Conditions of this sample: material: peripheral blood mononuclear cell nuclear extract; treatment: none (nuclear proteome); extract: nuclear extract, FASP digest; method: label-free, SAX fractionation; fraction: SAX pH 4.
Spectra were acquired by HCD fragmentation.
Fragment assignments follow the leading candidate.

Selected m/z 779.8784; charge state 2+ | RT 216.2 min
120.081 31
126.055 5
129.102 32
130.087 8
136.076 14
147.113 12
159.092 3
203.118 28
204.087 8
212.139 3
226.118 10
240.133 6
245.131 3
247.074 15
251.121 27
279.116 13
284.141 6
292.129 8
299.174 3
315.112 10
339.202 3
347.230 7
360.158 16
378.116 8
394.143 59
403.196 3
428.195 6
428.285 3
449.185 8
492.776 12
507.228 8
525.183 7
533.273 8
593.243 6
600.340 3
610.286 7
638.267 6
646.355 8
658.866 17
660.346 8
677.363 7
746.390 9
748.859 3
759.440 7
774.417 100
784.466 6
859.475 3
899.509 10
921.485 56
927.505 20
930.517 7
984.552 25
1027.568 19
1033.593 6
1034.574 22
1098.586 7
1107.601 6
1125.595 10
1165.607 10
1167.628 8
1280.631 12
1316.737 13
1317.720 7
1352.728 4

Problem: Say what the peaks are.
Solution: 147.113 y1 +K; 347.230 y3 +SL; 677.363 y6 +GC[+57.0215]I; 774.417 y7 +P; 921.485 y8 +F; 1034.574 y9 +L; 1165.607 y10 +M; 1280.631 y11 +D; 279.116 b2 +FM; 394.143 b3 +D; 525.183 b4 +M; 638.267 b5 +L; 129.102 y1-H2O; 130.087 y1-NH3; 251.121 a2; 245.131 ML internal; 247.074 MD internal; 315.112 PGC[+57.0215] internal; 360.158 DML internal; 378.116 MDM internal; 428.195 PGC[+57.0215]I internal; 507.228 DMLF internal; 120.081 imm(F)

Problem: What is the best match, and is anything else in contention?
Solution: FMDMLFPGC[+57.0215]ISLK
Confidence in the match: high, 99%

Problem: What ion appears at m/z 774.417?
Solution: At m/z 774.417 the ion is y7, which denotes the last 7 residues (PGCISLK), charge 1+.